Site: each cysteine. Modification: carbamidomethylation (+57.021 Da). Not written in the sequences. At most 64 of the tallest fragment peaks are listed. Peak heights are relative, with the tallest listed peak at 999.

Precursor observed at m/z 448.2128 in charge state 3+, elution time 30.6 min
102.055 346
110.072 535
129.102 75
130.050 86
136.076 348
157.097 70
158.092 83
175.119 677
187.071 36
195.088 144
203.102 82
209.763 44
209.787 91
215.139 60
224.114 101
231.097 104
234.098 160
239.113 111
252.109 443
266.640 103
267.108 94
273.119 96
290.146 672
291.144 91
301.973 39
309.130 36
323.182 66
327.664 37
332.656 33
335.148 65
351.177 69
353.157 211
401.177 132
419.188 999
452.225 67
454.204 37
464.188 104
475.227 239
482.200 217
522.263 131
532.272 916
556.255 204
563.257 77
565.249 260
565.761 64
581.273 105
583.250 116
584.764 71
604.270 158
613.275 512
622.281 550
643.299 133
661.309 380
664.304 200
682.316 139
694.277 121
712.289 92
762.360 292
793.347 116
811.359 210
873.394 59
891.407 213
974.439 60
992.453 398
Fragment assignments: 102.06 E immonium, 110.07 H immonium, 129.10 a2, 157.10 b2, 158.09 y1-NH3, 175.12 y1, 195.09 internal GH, 203.10 internal TE-CO, 231.10 internal TE, 239.11 internal HT, 252.11 internal GGH, 266.64 y4 2+, 273.12 y2-NH3, 290.15 y2, 323.18 a4, 332.66 b7-H2O 2+, 351.18 b4, 353.16 internal GGHT, 401.18 y3-H2O, 419.19 y3, 452.23 b5, 532.27 y4, 556.26 y9-H2O 2+, 563.26 b6-H2O, 581.27 b6, 584.76 b11 2+, 613.28 y11-H2O 2+, 622.28 y11 2+, 643.30 y5-H2O, 661.31 y5, 664.30 b7-H2O, 682.32 b7, 762.36 y6, 793.35 b8-H2O, 811.36 b8, 873.39 y7-H2O, 891.41 y7, 974.44 y8-H2O, 992.45 y8
Rank 1: VGGHTETELEDR (almost certain, 99%)
Elemental formula: C54H87N17O23
Monoisotopic mass: 1341.6161 Da
Explained intensity: 78%
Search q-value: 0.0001
Order not shown by the fragments: G3-H4

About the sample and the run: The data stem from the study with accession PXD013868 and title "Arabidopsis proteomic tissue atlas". The specimen is from Arabidopsis thaliana. Conditions of this sample: strain: Columbia-0; genotype: wild type. The peptides result from digestion with trypsin. The mass spectrometer used was Q Exactive HF, with HCD as the fragmentation method.